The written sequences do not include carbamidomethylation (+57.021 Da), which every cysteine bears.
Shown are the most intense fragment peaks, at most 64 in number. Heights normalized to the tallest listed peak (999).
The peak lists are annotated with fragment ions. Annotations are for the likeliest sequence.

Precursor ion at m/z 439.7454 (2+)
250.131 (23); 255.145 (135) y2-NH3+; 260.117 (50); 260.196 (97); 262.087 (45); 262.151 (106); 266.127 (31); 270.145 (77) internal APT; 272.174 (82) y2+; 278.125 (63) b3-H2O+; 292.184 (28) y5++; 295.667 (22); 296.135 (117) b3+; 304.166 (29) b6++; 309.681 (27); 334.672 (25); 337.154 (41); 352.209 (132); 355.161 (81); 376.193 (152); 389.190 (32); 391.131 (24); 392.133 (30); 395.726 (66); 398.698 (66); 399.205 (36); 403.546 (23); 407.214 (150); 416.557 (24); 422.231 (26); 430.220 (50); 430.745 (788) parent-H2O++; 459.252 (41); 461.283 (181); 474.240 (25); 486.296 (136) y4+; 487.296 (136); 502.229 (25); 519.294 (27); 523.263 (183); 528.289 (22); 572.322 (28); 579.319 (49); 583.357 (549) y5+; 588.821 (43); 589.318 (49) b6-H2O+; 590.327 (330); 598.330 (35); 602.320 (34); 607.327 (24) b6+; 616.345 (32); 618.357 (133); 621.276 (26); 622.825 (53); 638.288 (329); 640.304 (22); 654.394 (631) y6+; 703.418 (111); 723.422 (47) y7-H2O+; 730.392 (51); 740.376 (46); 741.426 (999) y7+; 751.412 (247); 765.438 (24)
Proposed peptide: HSAPTLPR - very high
Modifications: none | Elemental formula: C38H63N13O11 | Monoisotopic mass: 877.4770 Da | Error: -0.9 ppm | Cleavages seen: 5 of 7 | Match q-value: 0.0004 | Protein: Polyketide synthase type I (MXAN_4300, Q1D4E8) | Residues: 942-949 | Organism: Myxococcus xanthus | Precursor neutral mass: 877.476 Da | Stretches of unproven order: T5-L6, P7-R8

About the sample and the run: Material from Myxococcus xanthus DK 1622 was analysed. The sample: strain: DK1622 background; material: cells. Digestion was done with trypsin. These are HCD spectra acquired on Orbitrap Exploris 480.